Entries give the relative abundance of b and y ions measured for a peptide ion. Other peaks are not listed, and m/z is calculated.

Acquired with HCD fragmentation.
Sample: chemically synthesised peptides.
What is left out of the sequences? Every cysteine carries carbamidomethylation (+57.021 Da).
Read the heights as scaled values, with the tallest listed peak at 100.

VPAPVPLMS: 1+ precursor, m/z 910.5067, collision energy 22
197.128 [2] (b2)
237.090 [2] (y2)
268.166 [4] (b3)
365.218 [12] (b4)
447.227 [55] (y4)
464.287 [100] (b5)
546.296 [1] (y5)
561.340 [2] (b6)
643.348 [64] (y6)
674.424 [23] (b7)
714.385 [13] (y7)
805.464 [46] (b8)
811.438 [14] (y8)

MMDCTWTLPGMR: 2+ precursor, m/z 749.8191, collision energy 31
175.119 [19] (y1)
263.088 [11] (b2)
378.115 [19] (b3)
460.234 [100] (y4)
573.318 [36] (y5)
674.365 [59] (y6)
860.445 [71] (y7)
961.492 [42] (y8)
1121.523 [31] (y9)
1236.550 [49] (y10)

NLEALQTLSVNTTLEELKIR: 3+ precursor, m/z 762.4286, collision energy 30
175.119 [43] (y1)
228.134 [100] (b2)
357.177 [63] (b3)
416.298 [13] (y3)
428.214 [42] (b4)
701.899 [19] (y12^2)
758.441 [23] (y13^2)
787.467 [20] (y6)
808.965 [54] (y14^2)
872.994 [49] (y15^2)
900.551 [18] (y7)
929.536 [37] (y16^2)
965.054 [35] (y17^2)
1029.576 [39] (y18^2)
1102.647 [18] (y9)
1216.690 [45] (y10)
1315.758 [21] (y11)
1402.790 [34] (y12)